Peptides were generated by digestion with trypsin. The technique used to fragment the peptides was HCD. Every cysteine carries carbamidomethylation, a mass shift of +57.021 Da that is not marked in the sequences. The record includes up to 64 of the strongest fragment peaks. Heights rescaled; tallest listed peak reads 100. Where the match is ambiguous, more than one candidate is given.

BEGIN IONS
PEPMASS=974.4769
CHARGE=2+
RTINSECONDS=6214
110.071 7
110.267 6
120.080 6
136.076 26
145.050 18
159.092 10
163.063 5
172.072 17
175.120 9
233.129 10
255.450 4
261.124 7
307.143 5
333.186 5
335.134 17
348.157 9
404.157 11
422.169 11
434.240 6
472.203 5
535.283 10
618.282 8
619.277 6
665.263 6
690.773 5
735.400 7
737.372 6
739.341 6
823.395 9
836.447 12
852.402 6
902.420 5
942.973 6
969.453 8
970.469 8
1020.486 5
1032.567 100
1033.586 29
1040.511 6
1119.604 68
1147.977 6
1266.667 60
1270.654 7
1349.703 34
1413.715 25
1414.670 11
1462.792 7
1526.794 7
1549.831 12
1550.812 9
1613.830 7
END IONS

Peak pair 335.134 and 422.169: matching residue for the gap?
The distance between the peaks is 87.035, which fits the residue mass of serine (S), 87.032.

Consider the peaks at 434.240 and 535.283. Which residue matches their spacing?
The gap equals 101.043 and corresponds to threonine (T), which has a residue mass of 101.048.

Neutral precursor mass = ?
Neutral mass: 1946.939 Da; formula: (m/z − 1.00728) × 2.

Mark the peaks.
175.12 [y1], 333.19 [y3], 434.24 [y4], 535.28 [y5], 735.40 [y7], 836.45 [y8], 1032.57 [y10], 1119.60 [y11], 1266.67 [y12], 1413.72 [y13], 1526.79 [y14], 1613.83 [y15], 172.07 [b2], 335.13 [b3], 422.17 [b4], 1349.70 [y13-CH4SO], 1462.79 [y14-CH4SO], 1549.83 [y15-CH4SO], 404.16 [b4-H2O], 665.26 [b6-NH3], 307.14 [a3], 120.08 [F immonium], 136.08 [Y immonium]

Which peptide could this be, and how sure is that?
1) NGYSLM[+15.9949]FSPVTSLTTASR 99%

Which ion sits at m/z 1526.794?
m/z 1526.794 represents y14, namely the last 14 residues (LMFSPVTSLTTASR), charge 1+.